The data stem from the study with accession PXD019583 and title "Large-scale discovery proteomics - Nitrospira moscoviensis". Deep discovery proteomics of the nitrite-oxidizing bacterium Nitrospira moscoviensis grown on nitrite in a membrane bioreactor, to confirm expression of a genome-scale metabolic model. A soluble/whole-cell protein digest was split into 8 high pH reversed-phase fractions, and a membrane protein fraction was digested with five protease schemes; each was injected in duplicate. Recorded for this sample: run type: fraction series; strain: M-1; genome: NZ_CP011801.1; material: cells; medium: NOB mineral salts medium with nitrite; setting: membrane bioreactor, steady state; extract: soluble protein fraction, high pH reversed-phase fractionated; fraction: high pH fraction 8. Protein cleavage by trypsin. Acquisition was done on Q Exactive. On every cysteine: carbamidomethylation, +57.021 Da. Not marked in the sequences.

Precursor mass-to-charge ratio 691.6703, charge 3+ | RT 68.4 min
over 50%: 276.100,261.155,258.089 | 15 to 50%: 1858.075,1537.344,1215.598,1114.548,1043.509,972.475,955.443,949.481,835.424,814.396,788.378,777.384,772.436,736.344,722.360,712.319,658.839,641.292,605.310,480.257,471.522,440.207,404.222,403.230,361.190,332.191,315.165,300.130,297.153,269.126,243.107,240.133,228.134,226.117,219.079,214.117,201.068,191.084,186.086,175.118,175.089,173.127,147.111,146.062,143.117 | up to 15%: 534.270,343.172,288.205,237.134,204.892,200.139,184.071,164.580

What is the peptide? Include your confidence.
1. MSGLGGQGAVTAAHVMAMAANK [almost certain]

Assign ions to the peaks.
147.11 is y1+; 186.09 is int. GQ; 191.08 is a2+; 201.07 is b2-H2O+; 219.08 is b2+; 228.13 is int. GLG; 237.13 is int. HV; 243.11 is int. GGQ; 258.09 is b3-H2O+; 261.16 is y2+; 276.10 is b3+; 300.13 is int. GGQG; 315.17 is y3-NH3+; 332.19 is y3+; 403.23 is y4+; 534.27 is y5+; 605.31 is y6+; 736.34 is y7+; 777.38 is y16-NH3++; 814.40 is y17++; 835.42 is y8+; 955.44 is y9-NH3+; 972.48 is y9+; 1043.51 is y10+; 1114.55 is y11+; 1215.60 is y12+

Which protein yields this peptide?
Pyruvate:ferredoxin oxidoreductase gamma subunit (porC, A0A0K2G9G6), residues 10 to 31.

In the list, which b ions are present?
b2 and b3.

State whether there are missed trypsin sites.
No missed sites.

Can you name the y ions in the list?
y1, y2, y3, y4, y5, y6, y7, y8, y9, y10, y11, y12 and y17.